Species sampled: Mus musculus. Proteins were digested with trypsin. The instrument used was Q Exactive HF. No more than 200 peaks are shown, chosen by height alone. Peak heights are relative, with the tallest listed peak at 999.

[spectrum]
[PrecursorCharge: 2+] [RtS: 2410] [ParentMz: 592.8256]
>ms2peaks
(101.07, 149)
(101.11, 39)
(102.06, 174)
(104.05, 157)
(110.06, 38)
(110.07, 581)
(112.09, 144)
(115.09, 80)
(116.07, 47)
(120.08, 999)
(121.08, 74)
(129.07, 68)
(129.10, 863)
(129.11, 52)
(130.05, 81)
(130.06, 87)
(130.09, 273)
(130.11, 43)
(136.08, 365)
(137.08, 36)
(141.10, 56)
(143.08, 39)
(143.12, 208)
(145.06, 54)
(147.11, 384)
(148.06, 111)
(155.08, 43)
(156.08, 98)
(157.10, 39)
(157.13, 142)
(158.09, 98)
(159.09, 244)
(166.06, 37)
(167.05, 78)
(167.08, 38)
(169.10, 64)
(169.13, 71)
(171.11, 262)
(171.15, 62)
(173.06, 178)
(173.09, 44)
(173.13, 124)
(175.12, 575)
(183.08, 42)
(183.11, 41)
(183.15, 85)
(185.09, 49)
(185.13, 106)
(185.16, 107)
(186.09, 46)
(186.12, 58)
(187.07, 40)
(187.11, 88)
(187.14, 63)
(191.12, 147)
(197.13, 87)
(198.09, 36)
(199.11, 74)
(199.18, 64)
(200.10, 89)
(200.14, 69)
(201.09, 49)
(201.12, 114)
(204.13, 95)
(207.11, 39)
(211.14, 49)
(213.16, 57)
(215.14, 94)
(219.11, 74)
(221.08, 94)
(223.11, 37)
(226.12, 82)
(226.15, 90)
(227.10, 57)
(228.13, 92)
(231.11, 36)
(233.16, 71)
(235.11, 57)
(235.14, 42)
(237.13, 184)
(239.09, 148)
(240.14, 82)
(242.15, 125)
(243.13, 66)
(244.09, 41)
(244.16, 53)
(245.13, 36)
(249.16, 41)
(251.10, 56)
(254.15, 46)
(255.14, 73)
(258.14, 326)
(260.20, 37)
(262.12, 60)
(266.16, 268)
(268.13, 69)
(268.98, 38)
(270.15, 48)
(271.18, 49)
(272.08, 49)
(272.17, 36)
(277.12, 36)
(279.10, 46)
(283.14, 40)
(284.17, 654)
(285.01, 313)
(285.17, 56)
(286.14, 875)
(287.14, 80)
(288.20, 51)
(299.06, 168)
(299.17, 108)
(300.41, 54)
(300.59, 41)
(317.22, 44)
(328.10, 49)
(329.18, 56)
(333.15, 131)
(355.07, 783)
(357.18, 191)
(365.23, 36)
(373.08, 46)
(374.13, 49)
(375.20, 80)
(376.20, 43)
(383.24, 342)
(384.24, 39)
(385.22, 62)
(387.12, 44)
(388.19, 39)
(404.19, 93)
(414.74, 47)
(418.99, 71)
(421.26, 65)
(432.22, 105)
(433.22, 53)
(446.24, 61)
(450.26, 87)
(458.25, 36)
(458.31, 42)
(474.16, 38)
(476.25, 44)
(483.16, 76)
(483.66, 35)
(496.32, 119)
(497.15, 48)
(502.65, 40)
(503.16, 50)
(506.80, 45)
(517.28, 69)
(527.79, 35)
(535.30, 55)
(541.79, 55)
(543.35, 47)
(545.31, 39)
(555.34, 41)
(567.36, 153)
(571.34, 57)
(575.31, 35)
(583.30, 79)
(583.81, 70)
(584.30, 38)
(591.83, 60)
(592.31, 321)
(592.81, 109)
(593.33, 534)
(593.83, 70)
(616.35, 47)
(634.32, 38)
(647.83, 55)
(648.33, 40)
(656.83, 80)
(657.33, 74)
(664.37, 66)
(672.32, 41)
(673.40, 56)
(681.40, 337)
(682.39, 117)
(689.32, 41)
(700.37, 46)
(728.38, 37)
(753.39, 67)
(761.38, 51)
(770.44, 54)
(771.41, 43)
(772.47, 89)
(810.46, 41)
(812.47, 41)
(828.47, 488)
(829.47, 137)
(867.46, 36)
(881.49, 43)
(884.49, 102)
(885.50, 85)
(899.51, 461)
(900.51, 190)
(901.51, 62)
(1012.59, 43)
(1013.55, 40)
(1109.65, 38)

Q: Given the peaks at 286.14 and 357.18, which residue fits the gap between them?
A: The separation is 71.04, consistent with alanine (A) at residue mass 71.04.

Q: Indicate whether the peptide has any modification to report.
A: Modifications to report: none.

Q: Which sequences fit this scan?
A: DGLAFNAIVHK
Match probability: 99%

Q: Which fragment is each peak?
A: y1 +K 147.11; y2 +H 284.17; y3 +V 383.24; y4 +I 496.32; y5 +A 567.36; y6 +N 681.40; y7 +F 828.47; y7++ 414.74; y8 +A 899.51; y8++ 450.26; y9 +L 1012.59; y9++ 506.80; b2 +DG 173.06; b3 +L 286.14; b4 +A 357.18; b7 +FNA 689.32; y1-H2O 129.10; y1-NH3 130.09; y2-H2O 266.16; y3-H2O 365.23; b3-H2O 268.13; a2 145.06; a3 258.14; a4 329.18; GLA internal 242.15; NAI internal 299.17; AFN internal 333.15; AFNA internal 404.19; AIVH internal 421.26; LAFN internal 446.24; imm K 101.11; imm H 110.07; imm F 120.08; imm F iso1 121.08; y2 iso1 285.17; b3 iso1 287.14; y3 iso1 384.24; y7 iso1 829.47; y8 iso1 900.51; y8 iso2 901.51

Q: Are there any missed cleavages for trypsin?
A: No missed sites.

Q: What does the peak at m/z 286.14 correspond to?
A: It is b3 at m/z 286.14: the first 3 residues (DGL), charge 1+.